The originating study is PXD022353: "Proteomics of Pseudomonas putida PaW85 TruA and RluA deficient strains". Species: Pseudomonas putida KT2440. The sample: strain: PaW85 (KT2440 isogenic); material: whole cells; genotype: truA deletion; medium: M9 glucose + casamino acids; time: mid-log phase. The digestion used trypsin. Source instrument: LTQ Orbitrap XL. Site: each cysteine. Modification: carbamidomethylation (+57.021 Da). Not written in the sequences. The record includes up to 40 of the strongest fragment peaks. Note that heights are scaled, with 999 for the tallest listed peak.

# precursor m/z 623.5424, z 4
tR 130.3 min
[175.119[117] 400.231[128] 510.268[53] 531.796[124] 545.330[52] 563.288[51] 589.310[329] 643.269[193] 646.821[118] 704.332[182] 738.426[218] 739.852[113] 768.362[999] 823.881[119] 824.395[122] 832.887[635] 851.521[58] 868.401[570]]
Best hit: EANEAQIAEGADDDRFPVYPQR, probability 99%
Calculated monoisotopic mass: 2490.1411 Da
Intensity explained: 88%
Source protein: Acetolactate synthase (PP_1157, Q877U6)
Taxon: Pseudomonas putida
Precursor neutral mass: 2490.140 Da
Order not shown by the fragments: E1-Q6, R15-V18, P20-Q21
Explained peaks: y13++ (768.362), y14++ (832.887), y15++ (868.401), y9++ (589.310), b6+ (643.269), y11++ (704.332), y3+ (400.231), y8++ (531.796), y14-H2O++ (823.881), y10++ (646.821), y1+ (175.119), y12++ (739.852), y4+ (563.288)